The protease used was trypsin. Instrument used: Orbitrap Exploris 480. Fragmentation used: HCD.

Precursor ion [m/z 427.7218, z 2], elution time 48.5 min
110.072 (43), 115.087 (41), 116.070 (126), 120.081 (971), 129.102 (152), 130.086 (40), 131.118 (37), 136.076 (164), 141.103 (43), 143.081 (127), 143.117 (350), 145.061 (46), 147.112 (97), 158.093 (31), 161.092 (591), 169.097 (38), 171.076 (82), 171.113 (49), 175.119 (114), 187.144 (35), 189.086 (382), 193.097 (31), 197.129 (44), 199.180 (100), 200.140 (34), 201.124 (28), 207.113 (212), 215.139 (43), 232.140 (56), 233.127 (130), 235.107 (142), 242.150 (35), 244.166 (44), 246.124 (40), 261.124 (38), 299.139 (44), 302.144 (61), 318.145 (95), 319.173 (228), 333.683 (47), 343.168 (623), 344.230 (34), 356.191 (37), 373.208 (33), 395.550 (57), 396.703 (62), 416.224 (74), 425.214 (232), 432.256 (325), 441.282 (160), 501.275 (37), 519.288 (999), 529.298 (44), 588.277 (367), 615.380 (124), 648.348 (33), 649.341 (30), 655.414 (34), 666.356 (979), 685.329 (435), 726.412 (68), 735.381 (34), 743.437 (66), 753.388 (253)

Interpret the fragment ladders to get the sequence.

Precursor at m/z 427.7218 and 2+, hence neutral mass 853.429 Da.

y series, C-terminal residue first, counted from water plus a proton (19.018):
y1 175.119: +156.101 = R
y2 232.140: +57.021 = G
y3 319.173: +87.033 = S
y4 432.256: +113.083 = L/I
y5 519.288: +87.032 = S
y6 666.356: +147.068 = F
y7 753.388: +87.032 = S
Intact peptide (MH+) less the final y ion: 101.05 = T

TSFSLSGR is the matched peptide, and its calculated mass is 853.429 Da. The mass differences alone cannot distinguish L from I.

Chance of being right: 0.99
Peak assignments: 175.119: y1+ +R, 232.140: y2+ +G, 319.173: y3+ +S, 432.256: y4+ +L, 519.288: y5+ +S, 666.356: y6+ +F, 333.683: y6++, 753.388: y7+ +S, 189.086: b2+ +TS, 158.093: y1-NH3+, 302.144: y3-NH3+, 501.275: y5-H2O+, 648.348: y6-H2O+, 735.381: y7-H2O+, 171.076: b2-H2O+, 318.145: b3-H2O+, 161.092: a2+, 145.061: internal-SG, 201.124: internal-SL, 207.113: internal-SF-CO, 235.107: internal-SF, 120.081: imm(F)